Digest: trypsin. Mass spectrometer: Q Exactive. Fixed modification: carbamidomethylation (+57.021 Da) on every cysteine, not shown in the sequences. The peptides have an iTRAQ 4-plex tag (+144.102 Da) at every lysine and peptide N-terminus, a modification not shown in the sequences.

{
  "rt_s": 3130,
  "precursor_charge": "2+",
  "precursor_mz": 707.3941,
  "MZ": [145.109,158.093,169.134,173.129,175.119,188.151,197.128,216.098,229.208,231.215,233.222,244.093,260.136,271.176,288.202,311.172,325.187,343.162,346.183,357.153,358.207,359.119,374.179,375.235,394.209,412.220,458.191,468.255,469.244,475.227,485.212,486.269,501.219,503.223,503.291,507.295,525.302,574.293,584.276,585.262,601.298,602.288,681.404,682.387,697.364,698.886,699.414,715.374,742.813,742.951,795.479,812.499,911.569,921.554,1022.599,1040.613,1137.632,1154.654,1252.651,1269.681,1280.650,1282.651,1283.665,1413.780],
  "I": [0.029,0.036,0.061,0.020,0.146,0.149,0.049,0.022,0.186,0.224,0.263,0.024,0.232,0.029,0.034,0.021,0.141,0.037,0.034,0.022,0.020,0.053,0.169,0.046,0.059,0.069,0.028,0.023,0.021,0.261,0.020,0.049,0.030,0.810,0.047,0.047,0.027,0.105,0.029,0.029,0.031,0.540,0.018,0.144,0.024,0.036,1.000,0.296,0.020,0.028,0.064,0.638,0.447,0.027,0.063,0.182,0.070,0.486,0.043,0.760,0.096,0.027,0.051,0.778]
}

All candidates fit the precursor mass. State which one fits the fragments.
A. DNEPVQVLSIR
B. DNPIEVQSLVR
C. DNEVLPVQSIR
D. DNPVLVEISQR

It is C, DNEVLPVQSIR. The b and y ions that match come to 9 for A, 5 for B, 14 for C and 6 for D.

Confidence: 0.99
Assigned peaks: 175.119 y1 | 288.202 y2 | 375.235 y3 | 503.291 y4 | 699.414 y6 | 812.499 y7 | 911.569 y8 | 1040.613 y9 | 1154.654 y10 | 260.136 b1 | 374.179 b2 | 503.223 b3 | 602.288 b4 | 715.374 b5 | 158.093 y1-NH3 | 271.176 y2-NH3 | 358.207 y3-NH3 | 486.269 y4-NH3 | 681.404 y6-H2O | 682.387 y6-NH3 | 795.479 y7-NH3 | 1022.599 y9-H2O | 1137.632 y10-NH3 | 357.153 b2-NH3 | 485.212 b3-H2O | 584.276 b4-H2O | 585.262 b4-NH3 | 697.364 b5-H2O | 346.183 a2 | 475.227 a3 | 574.293 a4 | 698.886 p-NH3^2 | 1413.780 p | 169.134 internal PV-CO | 197.128 internal PV | 216.098 internal QS | 244.093 internal NE | 325.187 internal PVQ | 343.162 internal NEV | 412.220 internal PVQS | 525.302 internal PVQSI | 145.109 whole tag